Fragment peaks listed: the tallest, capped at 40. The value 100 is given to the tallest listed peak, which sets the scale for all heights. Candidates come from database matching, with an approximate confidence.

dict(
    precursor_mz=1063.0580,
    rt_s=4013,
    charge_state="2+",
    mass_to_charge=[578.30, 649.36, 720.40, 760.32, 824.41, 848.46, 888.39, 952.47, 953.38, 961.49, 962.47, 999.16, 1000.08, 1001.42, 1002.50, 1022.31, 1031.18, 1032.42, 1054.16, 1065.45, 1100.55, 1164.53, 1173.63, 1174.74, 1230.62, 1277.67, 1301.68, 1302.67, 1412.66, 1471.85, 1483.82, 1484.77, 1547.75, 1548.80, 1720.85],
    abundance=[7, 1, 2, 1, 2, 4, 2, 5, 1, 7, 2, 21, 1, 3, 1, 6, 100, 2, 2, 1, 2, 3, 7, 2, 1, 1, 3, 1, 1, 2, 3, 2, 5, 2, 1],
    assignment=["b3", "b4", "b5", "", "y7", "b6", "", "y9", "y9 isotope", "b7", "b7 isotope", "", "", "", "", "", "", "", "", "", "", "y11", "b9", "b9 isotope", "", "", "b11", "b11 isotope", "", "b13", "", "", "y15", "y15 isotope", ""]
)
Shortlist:
1. [TMTpro]-TGDAAQIVIGAGINM[Oxidation]AM[Oxidation]R 99%
Modified residues: a TMTpro tag on the N-terminus, oxidation on M15 and oxidation on M17 | Elemental formula: C82[13C]7H154N24[15N]2O29S2 | Share of listed intensity explained: 26% | Bond coverage: 8 of 17 | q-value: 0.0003 | From protein: Bifunctional ligase/repressor BirA (birA, P06709) | Location: 195-212 | Protein's organism: Escherichia coli | Order not shown by the fragments: T1-D3, V8-I9, G10-A11, G12-I13, N14-R18

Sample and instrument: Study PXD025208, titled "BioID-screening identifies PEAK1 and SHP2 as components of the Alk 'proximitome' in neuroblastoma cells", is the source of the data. Biological source: Homo sapiens. Conditions of this sample: strain: neuroblastoma cell line expressing inducible ALK-BirA*; material: cells; extract: streptavidin pull-down of biotinylated proteins. Digested with trypsin. The spectra come from Orbitrap Fusion Lumos, and fragmentation was by CID. Fragment masses are of low resolution, good to about 0.5 m/z.